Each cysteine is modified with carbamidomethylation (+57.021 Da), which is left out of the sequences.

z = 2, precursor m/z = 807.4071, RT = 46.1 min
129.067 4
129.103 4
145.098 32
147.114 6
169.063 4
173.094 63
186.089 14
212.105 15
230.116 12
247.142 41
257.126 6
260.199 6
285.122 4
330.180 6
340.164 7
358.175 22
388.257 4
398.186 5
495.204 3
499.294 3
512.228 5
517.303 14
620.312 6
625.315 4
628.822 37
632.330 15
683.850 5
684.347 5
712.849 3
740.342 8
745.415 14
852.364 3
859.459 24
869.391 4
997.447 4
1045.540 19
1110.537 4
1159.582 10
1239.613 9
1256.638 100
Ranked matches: {"TAGQPNWNLDEQLK": 0.99}
Elemental formula: C70H108N20O24
Monoisotopic mass: 1612.7845 Da
Precursor mass error: +9.4 ppm
Bonds covered: 12 of 13
Observed mass: 1612.800 Da
Residues whose order the peaks leave open: T1-A2
Fragment matches: internal-AG (129.067), y1-H2O+ (129.103), a2+ (145.098), y1+ (147.114), b2+ (173.094), internal-GQ (186.089), b3-H2O+ (212.105), b3+ (230.116), internal-AGQ (257.126), y2+ (260.199), a4+ (330.180), b4-H2O+ (340.164), b4+ (358.175), y3+ (388.257), internal-PNW (398.186), y4-H2O+ (499.294), internal-PNWN (512.228), y4+ (517.303), y10-NH3++ (620.312), internal-PNWNL (625.315), y10++ (628.822), y5+ (632.330), y11-H2O++ (683.850), y11-H2O++ iso1 (684.347), y12-NH3++ (712.849), internal-PNWNLD (740.342), y6+ (745.415), b8-NH3+ (852.364), y7+ (859.459), b8+ (869.391), y8+ (1045.540), y9+ (1159.582), y10-NH3+ (1239.613), y10+ (1256.638)

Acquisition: The sample originates from Homo sapiens. Acquired with HCD fragmentation.